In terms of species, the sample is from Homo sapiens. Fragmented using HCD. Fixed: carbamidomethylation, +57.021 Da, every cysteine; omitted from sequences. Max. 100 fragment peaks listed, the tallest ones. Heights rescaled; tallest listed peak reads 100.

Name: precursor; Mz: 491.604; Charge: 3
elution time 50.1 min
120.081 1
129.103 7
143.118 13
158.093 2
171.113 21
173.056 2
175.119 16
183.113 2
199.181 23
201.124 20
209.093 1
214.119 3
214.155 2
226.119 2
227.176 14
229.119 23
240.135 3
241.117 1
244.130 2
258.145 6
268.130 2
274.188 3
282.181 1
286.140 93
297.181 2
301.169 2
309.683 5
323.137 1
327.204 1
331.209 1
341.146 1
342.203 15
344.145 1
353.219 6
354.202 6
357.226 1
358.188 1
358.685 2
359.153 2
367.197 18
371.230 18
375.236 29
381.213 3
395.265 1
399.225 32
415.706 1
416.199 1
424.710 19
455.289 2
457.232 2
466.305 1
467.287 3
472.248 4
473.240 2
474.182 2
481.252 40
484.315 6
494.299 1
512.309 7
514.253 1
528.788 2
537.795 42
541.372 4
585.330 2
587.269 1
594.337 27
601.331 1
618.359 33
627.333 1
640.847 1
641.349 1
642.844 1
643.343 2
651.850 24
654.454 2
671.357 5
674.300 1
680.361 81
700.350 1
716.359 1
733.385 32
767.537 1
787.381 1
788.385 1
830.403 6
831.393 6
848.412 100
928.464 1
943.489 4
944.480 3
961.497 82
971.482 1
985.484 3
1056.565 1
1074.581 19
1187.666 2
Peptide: LGDLLIDDKDTVR - 0.99
Mods: none
Formula: C63H109N17O23
Theoretical neutral mass: 1471.7882 Da
Share of listed intensity explained: 93%
Cleavages seen: 11 of 12
Protein: 5'(3')-deoxyribonucleotidase, cytosolic type (NT5C, Q8TCD5)
Residues: 138-150
Peaks accounted for: 175.119 = y(1)+ +R, 274.188 = y(2)+ +V, 375.236 = y(3)+ +T, 618.359 = y(5)+ +KD, 309.683 = y(5)++, 733.385 = y(6)+ +D, 367.197 = y(6)++, 848.412 = y(7)+ +D, 424.710 = y(7)++, 961.497 = y(8)+ +I, 481.252 = y(8)++, 1074.581 = y(9)+ +L, 537.795 = y(9)++, 1187.666 = y(10)+ +L, 594.337 = y(10)++, 651.850 = y(11)++ +D, 680.361 = y(12)++ +G, 171.113 = b(2)+ +LG, 286.140 = b(3)+ +D, 399.225 = b(4)+ +L, 512.309 = b(5)+ +L, 158.093 = y(1)-NH3+, 357.226 = y(3)-H2O+, 472.248 = y(4)-H2O+, 473.240 = y(4)-NH3+, 601.331 = y(5)-NH3+, 301.169 = y(5)-NH3++, 716.359 = y(6)-NH3+, 358.188 = y(6)-H2O++, 358.685 = y(6)-NH3++, 830.403 = y(7)-H2O+, 831.393 = y(7)-NH3+, 415.706 = y(7)-H2O++, 416.199 = y(7)-NH3++, 943.489 = y(8)-H2O+, 1056.565 = y(9)-H2O+, 528.788 = y(9)-H2O++, 585.330 = y(10)-H2O++, 642.844 = y(11)-H2O++, 643.343 = y(11)-NH3++, 671.357 = y(12)-H2O++, 268.130 = b(3)-H2O+, 381.213 = b(4)-H2O+, 494.299 = b(5)-H2O+, 640.847 = b(12)-H2O++, 143.118 = a(2)+, 258.145 = a(3)+, 371.230 = a(4)+, 484.315 = a(5)+, 173.056 = int. GD, 183.113 = int. TV-H2O, 199.181 = int. LL-CO, 201.124 = int. TV, 227.176 = int. LL, 229.119 = int. DL, 244.130 = int. DK, 342.203 = int. DLL, 344.145 = int. IDD, 455.289 = int. DLLI, 457.232 = int. LIDD, 474.182 = int. DDKD, 641.349 = b(12)-H2O++ isotope